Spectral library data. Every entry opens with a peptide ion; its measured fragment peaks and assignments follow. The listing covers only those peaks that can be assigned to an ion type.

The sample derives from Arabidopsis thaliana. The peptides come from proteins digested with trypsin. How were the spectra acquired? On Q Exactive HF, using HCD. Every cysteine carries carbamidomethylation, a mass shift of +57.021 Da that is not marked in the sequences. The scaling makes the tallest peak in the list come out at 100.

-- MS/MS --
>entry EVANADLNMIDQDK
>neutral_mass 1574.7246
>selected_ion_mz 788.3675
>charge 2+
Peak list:
129.103: 17 y1-H2O
147.112: 20 y1
186.088: 39 AN internal
201.124: 100 a2
211.108: 14 b2-H2O
229.118: 41 b2
300.155: 20 b3
390.201: 12 y3
467.223: 17 b5-H2O
505.226: 48 y4
618.309: 18 y5
749.357: 11 y6
863.393: 47 y7
976.475: 22 y8
1091.506: 21 y9
1162.528: 38 y10
1276.601: 13 y11
1347.619: 23 y12
Est. probability: 0.99

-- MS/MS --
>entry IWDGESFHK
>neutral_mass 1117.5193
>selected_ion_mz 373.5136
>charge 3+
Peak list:
102.055: 17 E immonium
110.072: 29 H immonium
120.081: 14 F immonium
129.102: 8 y1-H2O
130.086: 12 y1-NH3
147.113: 15 y1
159.092: 100 W immonium
259.639: 6 y4²⁺
266.161: 17 y2-H2O
272.175: 23 a2
284.172: 28 y2
300.170: 7 b2
315.156: 6 y5-H2O²⁺
352.671: 11 y6²⁺
410.188: 12 y7²⁺
431.240: 13 y3
494.712: 28 y8-NH3²⁺
518.272: 38 y4
647.312: 8 y5
686.324: 7 y6-H2O
704.336: 38 y6
801.351: 8 y7-H2O
819.365: 37 y7
Est. probability: 0.99